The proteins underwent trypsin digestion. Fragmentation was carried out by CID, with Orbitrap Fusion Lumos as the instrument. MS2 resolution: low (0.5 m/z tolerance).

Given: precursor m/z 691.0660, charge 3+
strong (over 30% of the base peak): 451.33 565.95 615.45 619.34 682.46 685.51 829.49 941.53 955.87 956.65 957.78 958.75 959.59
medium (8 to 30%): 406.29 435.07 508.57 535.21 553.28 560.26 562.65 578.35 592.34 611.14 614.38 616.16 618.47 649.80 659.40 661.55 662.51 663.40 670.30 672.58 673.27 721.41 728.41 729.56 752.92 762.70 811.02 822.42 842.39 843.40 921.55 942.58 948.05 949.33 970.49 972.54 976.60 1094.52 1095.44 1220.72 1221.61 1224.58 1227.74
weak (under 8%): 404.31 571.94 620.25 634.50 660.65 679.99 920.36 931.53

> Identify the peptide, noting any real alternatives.
(+304.21)-K(+304.21)MFDVNNYK(+304.21) - confident

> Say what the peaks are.
435.07 → b2++
451.33 → y1+
508.57 → b3++
565.95 → b4++
614.38 → y2+
615.45 → b5++
663.40 → b6-H2O++
672.58 → b6++
728.41 → y3+
729.56 → b7++
811.02 → b8++
842.39 → y4+
941.53 → y5+
942.58 → y5+ M+1